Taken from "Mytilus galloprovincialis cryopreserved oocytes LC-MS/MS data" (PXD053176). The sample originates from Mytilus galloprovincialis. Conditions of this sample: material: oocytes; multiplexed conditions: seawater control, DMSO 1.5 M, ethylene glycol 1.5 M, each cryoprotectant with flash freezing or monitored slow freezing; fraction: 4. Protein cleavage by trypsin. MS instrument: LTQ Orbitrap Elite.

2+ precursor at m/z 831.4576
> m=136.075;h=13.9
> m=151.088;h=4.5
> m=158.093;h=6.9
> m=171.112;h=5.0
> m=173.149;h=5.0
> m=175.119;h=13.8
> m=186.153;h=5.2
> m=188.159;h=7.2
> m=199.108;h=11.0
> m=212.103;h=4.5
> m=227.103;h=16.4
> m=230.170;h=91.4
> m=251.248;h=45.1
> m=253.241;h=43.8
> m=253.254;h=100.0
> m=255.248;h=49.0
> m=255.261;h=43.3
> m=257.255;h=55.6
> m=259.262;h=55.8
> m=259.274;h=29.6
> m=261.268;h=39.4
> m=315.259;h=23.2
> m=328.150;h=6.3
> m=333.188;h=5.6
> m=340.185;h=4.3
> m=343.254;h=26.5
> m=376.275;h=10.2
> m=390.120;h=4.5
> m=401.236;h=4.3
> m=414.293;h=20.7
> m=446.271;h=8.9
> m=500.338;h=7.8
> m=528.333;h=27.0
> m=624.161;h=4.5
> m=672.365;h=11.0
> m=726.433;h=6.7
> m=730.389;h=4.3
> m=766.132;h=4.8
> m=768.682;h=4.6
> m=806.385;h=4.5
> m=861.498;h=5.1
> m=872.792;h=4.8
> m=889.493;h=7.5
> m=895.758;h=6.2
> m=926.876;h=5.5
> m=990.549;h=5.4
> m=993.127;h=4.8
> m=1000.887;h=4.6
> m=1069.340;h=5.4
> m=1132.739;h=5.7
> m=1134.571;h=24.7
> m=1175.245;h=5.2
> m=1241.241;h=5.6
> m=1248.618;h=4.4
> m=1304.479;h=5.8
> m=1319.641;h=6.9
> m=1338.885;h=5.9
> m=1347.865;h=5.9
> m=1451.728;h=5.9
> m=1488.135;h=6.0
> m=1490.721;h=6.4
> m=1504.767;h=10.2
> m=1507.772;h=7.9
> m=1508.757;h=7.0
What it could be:
* (+229.16)-LANPTYTPEISAR 99%
Chemical formula: C71[13C]4H121N18[15N]O23
Precursor mass error: +1.2 ppm
Share of listed intensity explained: 33%
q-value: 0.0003
Protein match: Dynein heavy chain, axonemal (MGAL_10B085544, A0A8B6FT09)
Position in protein: 3707-3719
Protein's organism: Mytilus galloprovincialis
Precursor neutral mass: 1660.901 Da
Assignments:
136.075 immonium Y
158.093 y1-NH3
175.119 y1
230.170 tag ion
315.259 a1
328.150 internal-TPE
333.188 y3
340.185 internal-PEI
343.254 b1
414.293 b2
446.271 y4
500.338 a3
528.333 b3
672.365 y6
726.433 b5
861.498 a6
889.493 b6
990.549 b7
1134.571 y10
1248.618 y11
1319.641 y12